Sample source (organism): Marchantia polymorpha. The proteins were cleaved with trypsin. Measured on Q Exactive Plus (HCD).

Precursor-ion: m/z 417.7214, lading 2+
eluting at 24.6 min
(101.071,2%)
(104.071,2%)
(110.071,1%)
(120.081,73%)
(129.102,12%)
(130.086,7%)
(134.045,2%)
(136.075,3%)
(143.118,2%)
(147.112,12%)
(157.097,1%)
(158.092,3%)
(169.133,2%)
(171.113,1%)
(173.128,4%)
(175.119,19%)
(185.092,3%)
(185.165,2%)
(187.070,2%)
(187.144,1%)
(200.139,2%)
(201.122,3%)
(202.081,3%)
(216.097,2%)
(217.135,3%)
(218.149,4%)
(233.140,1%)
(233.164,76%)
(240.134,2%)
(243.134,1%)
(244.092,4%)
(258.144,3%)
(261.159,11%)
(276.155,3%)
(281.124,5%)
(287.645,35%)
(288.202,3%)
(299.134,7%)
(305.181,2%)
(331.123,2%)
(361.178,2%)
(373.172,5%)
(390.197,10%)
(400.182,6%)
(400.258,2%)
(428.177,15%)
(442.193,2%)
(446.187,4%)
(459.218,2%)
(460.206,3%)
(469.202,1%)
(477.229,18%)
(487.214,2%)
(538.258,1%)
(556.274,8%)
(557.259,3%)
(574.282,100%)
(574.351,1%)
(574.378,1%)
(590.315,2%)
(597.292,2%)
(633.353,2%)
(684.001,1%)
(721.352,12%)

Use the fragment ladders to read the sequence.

Neutral mass 833.428 Da (precursor m/z 417.7214, 2+).

y series, reading in from the C-terminus, initial value water plus a proton (19.018):
y1 147.112: +128.094 = K
y2 276.155: +129.043 = E
y3 390.197: +114.042 = N
y4 477.229: +87.032 = S
y5 574.282: +97.053 = P
y6 721.352: +147.070 = F
Gap between the last y ion and the whole peptide (MH+): 113.08 = L/I

The peptide IFPSNEK is the match, with a theoretical mass of 833.428 Da. Telling L from I takes more than these masses.

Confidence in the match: 99%
Ion assignments: 120.081 Imm-F; 129.102 y1-H2O; 130.086 y1-NH3; 147.112 y1; 157.097 int. PS-CO; 185.092 int. PS; 202.081 int. SN; 216.097 int. NE-CO; 233.164 a2; 244.092 int. NE; 258.144 y2-H2O; 261.159 b2; 276.155 y2; 281.124 int. PSN-H2O; 287.645 y5++; 299.134 int. PSN; 331.123 int. SNE; 361.178 y6++; 373.172 y3-NH3; 390.197 y3; 428.177 int. PSNE; 459.218 y4-H2O; 460.206 y4-NH3; 477.229 y4; 556.274 y5-H2O; 557.259 y5-NH3; 574.282 y5; 721.352 y6